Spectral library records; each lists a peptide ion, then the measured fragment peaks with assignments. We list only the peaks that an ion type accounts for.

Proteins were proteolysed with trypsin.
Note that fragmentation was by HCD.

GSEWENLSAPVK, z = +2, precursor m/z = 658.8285
102.055 40 imm E
117.066 8 a2
127.050 30 b2-H2O
129.102 11 y1-H2O
130.087 12 y1-NH3
145.061 14 b2
147.113 31 y1
159.092 77 imm W
169.098 5 internal AP
169.134 14 internal PV-CO
197.129 26 internal PV
200.139 6 internal NL-CO
228.135 6 internal NL
244.093 6 internal EN
246.181 9 y2
256.093 26 b3-H2O
274.103 15 b3
288.135 8 internal EW-CO
298.119 11 internal EW-H2O
316.130 14 internal EW
325.224 5 y3-H2O
343.234 100 y3
357.177 4 internal ENL
414.272 29 y4
430.173 6 internal WEN
432.189 6 a4
460.183 6 b4
501.304 41 y5
589.226 4 b5
614.388 23 y6
711.405 5 y7-NH3
728.431 48 y7
839.463 11 y8-H2O
840.446 7 y8-NH3
857.473 71 y8
1043.554 36 y9
1154.590 4 y10-H2O
1172.595 6 y10
Reliability: almost certain

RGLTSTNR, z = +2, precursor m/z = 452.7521
112.087 11 imm R-NH3
157.108 8 y1-H2O
158.092 9 y1-NH3
175.119 29 y1
189.087 1 internal TS
197.103 4 b2-NH3
272.136 7 y2-NH3
299.668 2 b6-H2O²⁺
327.214 3 b3
390.210 2 y3
410.251 2 b4-H2O
428.262 4 b4
443.746 16 p-H2O²⁺
444.238 100 p-NH3²⁺
477.242 4 y4
497.283 3 b5-H2O
498.268 3 b5-NH3
515.294 8 b5
578.291 7 y5
588.345 5 a6
598.331 4 b6-H2O
599.314 2 b6-NH3
616.342 10 b6
691.373 9 y6
702.386 5 a7
713.357 3 b7-NH3
730.384 18 b7
731.366 8 y7-NH3
748.395 32 y7
Reliability: almost certain

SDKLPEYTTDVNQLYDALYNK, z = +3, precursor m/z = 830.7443
101.071 13 imm Q
129.102 94 y1-H2O
130.086 11 y1-NH3
136.076 61 imm Y
147.113 17 y1
199.108 10 internal PE-CO
217.082 8 internal TD
227.103 31 internal PE
243.109 21 internal NQ
244.129 18 y2-NH3
261.156 48 y2
279.098 10 internal YD
300.120 6 internal TTD-H2O
300.155 13 internal DAL
313.151 11 b3-H2O
318.129 9 internal TTD
331.162 21 b3
350.135 21 internal YDA
356.193 7 internal NQL
390.166 19 internal PEY
392.182 6 internal LYD
407.193 8 y3-NH3
416.251 8 a4
424.220 55 y3
426.235 29 b4-H2O
444.246 68 b4
463.219 19 internal LYDA
491.213 9 internal PEYT
509.249 7 b9-H2O²⁺
537.304 23 y4
555.287 9 y9-H2O²⁺
575.771 7 b10²⁺
608.341 30 y5
670.342 20 b6
707.288 42 internal PEYTTD
723.368 45 y6
805.413 7 a7
833.404 23 b7
886.431 100 y7
916.440 8 b8-H2O
934.451 10 b8
999.515 49 y8
1110.548 12 y9-NH3
1127.576 11 y9
1150.526 39 b10
1224.594 8 y10-NH3
1241.619 23 y10
1249.596 13 b11
1363.637 7 b12
1455.710 7 y12
Reliability: almost certain

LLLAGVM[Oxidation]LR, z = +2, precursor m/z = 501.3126
101.071 7 internal AG-CO
129.066 6 internal AG
157.134 12 internal LA-CO
175.119 11 y1
185.129 8 internal LA
199.181 100 a2
227.176 63 b2
242.150 3 internal LAG
288.203 3 y2
298.212 3 internal LLA
340.260 6 b3
371.240 2 y3-CH4SO
418.212 2 y3-NH3
435.240 4 y3
470.309 2 y4-CH4SO
527.331 30 y5-CH4SO
534.308 3 y4
591.329 38 y5
598.367 54 y6-CH4SO
662.366 54 y6
711.452 86 y7-CH4SO
775.450 49 y7
824.533 9 y8-CH4SO
888.532 6 y8
Reliability: almost certain

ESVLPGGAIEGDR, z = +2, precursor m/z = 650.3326
102.055 1 a1
155.082 2 internal PG
175.119 8 y1
189.087 1 a2
199.072 12 b2-H2O
212.103 1 internal PGG
217.082 7 b2
283.141 4 internal PGGA
298.140 26 b3-H2O
316.151 13 b3
347.168 5 y3
396.225 2 internal PGGAI
436.218 17 y9²⁺
476.211 3 y4
492.760 2 y10²⁺
525.266 1 internal PGGAIE
589.295 3 y5
660.332 1 y6
717.354 5 y7
774.375 14 y8
853.418 2 y9-H2O
854.402 3 y9-NH3
871.428 100 y9
984.512 8 y10
1083.582 1 y11
Reliability: almost certain